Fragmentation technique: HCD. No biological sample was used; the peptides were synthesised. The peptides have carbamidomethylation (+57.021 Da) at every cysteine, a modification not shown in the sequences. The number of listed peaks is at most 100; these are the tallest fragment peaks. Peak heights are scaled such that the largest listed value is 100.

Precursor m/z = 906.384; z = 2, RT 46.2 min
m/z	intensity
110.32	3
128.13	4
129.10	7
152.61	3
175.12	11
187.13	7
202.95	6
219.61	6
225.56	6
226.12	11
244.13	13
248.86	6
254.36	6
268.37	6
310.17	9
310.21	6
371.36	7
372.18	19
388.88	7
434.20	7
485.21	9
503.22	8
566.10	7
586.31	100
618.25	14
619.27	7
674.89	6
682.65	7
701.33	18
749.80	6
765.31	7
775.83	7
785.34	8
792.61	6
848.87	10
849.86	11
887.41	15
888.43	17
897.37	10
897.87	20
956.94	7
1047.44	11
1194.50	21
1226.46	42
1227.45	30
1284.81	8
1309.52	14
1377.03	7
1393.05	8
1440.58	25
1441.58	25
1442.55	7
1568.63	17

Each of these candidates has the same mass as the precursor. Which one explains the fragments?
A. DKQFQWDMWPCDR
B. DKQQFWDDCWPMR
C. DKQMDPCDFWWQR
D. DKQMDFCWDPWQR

D

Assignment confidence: 0.99
Interpreted peaks: 586.31 -> y4, 1226.46 -> b9, 1441.58 -> y10 iso1, 1440.58 -> y10, 1194.50 -> y8, 897.87 -> precursor-NH3^2, 372.18 -> b3, 701.33 -> y5, 1568.63 -> y11, 887.41 -> y6, 1309.52 -> y9, 618.25 -> b5, 244.13 -> b2, 1047.44 -> y7, 175.12 -> y1, 226.12 -> b2-H2O, 897.37 -> precursor-H2O^2, 848.87 -> y12^2, 485.21 -> b4-H2O, 503.22 -> b4, 775.83 -> y11-H2O^2, 765.31 -> b6